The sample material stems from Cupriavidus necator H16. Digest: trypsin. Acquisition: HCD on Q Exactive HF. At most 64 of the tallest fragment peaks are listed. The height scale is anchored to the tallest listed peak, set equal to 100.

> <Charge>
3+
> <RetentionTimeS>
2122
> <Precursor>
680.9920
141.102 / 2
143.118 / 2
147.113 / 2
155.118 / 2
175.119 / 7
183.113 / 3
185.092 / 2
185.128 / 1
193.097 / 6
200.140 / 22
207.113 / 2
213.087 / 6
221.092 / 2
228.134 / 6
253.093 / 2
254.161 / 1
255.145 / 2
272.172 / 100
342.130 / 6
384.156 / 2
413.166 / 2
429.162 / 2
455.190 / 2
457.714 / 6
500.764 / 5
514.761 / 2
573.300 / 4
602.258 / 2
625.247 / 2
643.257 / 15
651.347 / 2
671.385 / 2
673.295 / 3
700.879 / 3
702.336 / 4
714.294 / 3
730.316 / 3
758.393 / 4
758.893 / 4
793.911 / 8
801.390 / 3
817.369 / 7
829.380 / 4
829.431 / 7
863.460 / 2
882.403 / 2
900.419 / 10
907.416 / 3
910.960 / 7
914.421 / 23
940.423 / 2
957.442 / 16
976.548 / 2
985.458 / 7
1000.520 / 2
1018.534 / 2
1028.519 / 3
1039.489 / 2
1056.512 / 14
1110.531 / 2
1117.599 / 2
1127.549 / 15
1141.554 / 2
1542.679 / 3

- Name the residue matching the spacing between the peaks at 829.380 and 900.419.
  Between the peaks lies a gap of 71.039, matching alanine (A), for which the residue mass is 71.037.

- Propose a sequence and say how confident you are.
  NITTDHFAGVAPDESVDPR
Probability: 99%

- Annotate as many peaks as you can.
  272.172: y2; 914.421: y8; 200.140: a2; 957.442: b9; 643.257: PDESVD internal; 1127.549: b11; 1056.512: b10; 900.419: b8; 817.369: y7; 985.458: y9; 175.119: y1; 213.087: PD internal; 457.714: y8^2; 228.134: b2; 342.130: PDE internal; 702.336: y6; 829.380: b7; 573.300: y5; 1028.519: a10; 801.390: a7; 907.416: y17^2; 255.145: y2-17; 429.162: PDES internal; 185.092: PD-28 internal; 1141.554: y11; 940.423: b9-17; 1110.531: b11-17; 455.190: TTDH internal; 1039.489: b10-17; 882.403: b8-18; 413.166: APDE internal; 253.093: DH internal; 254.161: y2-18

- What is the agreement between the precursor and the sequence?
  The calculated m/z comes out at 680.9922, for an error of -0.3 ppm.

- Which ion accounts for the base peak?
  Identity of m/z 272.172: y2 - the last 2 residues (PR), charge 1+.

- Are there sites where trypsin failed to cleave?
  None present.

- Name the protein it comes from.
  Nitrite/sulfite reductase (cysI1, Q0K7E6), residues 125 to 143.